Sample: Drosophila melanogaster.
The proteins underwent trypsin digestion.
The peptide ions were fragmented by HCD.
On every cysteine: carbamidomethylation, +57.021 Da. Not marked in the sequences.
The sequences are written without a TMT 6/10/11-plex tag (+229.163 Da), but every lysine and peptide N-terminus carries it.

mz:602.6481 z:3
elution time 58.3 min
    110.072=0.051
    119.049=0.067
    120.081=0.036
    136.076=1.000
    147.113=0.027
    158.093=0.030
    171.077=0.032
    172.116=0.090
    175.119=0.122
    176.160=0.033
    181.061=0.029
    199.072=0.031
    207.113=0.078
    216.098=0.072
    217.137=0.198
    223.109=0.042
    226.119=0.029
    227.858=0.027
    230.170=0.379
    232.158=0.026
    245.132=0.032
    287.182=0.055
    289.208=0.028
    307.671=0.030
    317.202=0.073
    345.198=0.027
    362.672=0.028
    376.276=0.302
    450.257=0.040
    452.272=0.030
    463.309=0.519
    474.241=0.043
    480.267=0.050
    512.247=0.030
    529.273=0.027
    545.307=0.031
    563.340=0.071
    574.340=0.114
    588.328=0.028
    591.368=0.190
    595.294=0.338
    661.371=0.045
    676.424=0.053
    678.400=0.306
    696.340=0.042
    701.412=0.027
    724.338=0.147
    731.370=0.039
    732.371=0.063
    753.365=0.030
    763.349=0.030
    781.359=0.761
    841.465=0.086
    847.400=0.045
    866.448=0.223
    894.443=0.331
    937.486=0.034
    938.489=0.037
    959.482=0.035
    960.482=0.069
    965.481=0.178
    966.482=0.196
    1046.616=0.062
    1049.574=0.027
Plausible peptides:
1. SYDEGLAYSQSK (99%)
Modified residues: only the fixed ones; Chemical formula: C74[13C]8H126N16[15N]2O27; Backbone bonds with an ion: 11 of 11; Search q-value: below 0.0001; Precursor neutral mass: 1804.922 Da
Annotation: Y immonium at 136.076 | internal SQ at 216.098 | cleaved tag at 230.170 | y2++ at 232.158 | y3-H2O++ at 287.182 | a1 at 289.208 | b1 at 317.202 | y1 at 376.276 | a2 at 452.272 | y2 at 463.309 | b2 at 480.267 | y3-NH3 at 574.340 | y3 at 591.368 | b3 at 595.294 | y4-NH3 at 661.371 | y4 at 678.400 | a4 at 696.340 | b4 at 724.338 | a5 at 753.365 | b5-H2O at 763.349 | b5 at 781.359 | y5 at 841.465 | a6 at 866.448 | b6 at 894.443 | a7 at 937.486 | a7 isotope at 938.489 | b7 at 965.481 | b7 isotope at 966.482